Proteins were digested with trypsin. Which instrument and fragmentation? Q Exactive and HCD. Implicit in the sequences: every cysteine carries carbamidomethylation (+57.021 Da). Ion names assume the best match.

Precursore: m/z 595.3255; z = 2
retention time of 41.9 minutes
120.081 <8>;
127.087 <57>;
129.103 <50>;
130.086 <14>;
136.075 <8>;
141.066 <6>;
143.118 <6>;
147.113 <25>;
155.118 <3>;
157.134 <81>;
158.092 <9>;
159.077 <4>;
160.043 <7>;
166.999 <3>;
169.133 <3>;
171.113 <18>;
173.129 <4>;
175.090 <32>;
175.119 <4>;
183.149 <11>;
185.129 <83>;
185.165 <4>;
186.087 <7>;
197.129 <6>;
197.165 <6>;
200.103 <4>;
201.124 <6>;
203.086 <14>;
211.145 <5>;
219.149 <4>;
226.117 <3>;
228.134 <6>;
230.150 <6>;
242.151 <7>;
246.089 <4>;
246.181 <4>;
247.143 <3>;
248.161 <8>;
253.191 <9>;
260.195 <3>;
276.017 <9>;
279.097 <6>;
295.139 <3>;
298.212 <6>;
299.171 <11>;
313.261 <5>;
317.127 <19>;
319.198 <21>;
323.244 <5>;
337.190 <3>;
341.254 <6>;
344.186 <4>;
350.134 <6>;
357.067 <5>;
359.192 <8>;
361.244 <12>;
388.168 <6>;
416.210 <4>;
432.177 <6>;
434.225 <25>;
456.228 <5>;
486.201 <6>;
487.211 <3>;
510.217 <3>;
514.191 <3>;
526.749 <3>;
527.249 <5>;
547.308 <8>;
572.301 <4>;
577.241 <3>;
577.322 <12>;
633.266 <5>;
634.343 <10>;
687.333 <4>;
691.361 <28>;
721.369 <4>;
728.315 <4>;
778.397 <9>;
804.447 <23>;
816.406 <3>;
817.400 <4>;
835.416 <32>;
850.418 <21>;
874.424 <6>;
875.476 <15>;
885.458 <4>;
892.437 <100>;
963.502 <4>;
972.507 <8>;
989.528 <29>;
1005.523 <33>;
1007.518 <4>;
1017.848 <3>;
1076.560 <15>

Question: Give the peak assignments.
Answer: y1+ at 147.11 | y2+ at 248.16 | y3+ at 319.20 | y4+ at 434.23 | y5+ at 547.31 | y6+ at 634.34 | y7+ at 721.37 | y8+ at 778.40 | y9+ at 835.42 | y10+ at 892.44 | y11+ at 1005.52 | y12+ at 1076.56 | b2+ at 185.13 | b3+ at 298.21 | y1-H2O+ at 129.10 | y1-NH3+ at 130.09 | y2-H2O+ at 230.15 | y4-H2O+ at 416.21 | y9-H2O+ at 817.40 | y10-H2O+ at 874.42 | a2+ at 157.13 | internal LG-CO at 143.12 | internal LG at 171.11 | internal SI-CO at 173.13 | internal SI at 201.12 | internal LGG at 228.13 | internal ALG at 242.15 | internal ALGG at 299.17

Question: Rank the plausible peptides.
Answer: IALGGGSSIDATK
Probability correct: 99%
Other candidates: n/a

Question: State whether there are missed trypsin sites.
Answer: It has none.

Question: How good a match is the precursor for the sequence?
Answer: We calculate m/z 595.3248, so the error is +1.2 ppm.

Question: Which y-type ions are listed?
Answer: y1, y2, y3, y4, y5, y6, y7, y8, y9, y10, y11 and y12.

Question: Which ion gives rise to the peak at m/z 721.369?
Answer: Identity of m/z 721.369: y7+ - the last 7 residues (SSIDATK), charge 1+.